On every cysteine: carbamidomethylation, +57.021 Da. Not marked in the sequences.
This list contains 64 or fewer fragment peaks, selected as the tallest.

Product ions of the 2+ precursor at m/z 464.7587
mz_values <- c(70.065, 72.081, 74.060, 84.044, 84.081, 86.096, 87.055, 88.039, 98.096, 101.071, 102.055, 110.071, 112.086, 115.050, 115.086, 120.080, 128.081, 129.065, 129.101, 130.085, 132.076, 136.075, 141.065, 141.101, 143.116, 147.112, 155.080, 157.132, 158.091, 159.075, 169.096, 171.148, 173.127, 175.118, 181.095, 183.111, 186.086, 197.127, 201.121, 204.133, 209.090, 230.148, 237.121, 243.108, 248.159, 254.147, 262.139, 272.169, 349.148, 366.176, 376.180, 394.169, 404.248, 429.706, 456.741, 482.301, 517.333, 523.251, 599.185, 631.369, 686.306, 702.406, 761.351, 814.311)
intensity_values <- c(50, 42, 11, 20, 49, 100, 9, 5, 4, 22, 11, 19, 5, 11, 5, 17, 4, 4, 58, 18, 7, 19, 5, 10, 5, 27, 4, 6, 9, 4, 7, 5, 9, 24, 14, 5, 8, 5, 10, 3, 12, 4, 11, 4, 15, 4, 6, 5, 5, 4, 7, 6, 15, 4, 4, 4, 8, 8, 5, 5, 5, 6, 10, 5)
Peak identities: 147.112 y1; 248.159 y2; 404.248 y4; 517.333 y5; 631.369 y6; 702.406 y7; 129.101 y1-H2O; 130.085 y1-NH3; 230.148 y2-H2O; 209.090 b2-H2O; 394.169 b4-H2O; 102.055 a1; 70.065 P immonium; 72.081 V immonium; 74.060 T immonium; 84.044 E-H2O immonium; 84.081 K-NH3 immonium; 86.096 L/I immonium; 87.055 N immonium
Best match: EPANIGVTK
Est. probability: 99%
Modified residues: none; Explained intensity: 57%; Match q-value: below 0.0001; From protein: Tubulin polymerization-promoting protein family member 3 (Tppp3, Q9CRB6); Residues: 107-115; Measured neutral mass: 927.503 Da; Residues whose order the peaks leave open: E1-P2, G6-V7

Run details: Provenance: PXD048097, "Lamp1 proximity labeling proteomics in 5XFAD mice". Material from Mus musculus was analysed. Conditions of this sample: treatment: proximity labeling with Lamp1 bait. The digestion used trypsin. Instrument: Q Exactive; fragmentation: HCD.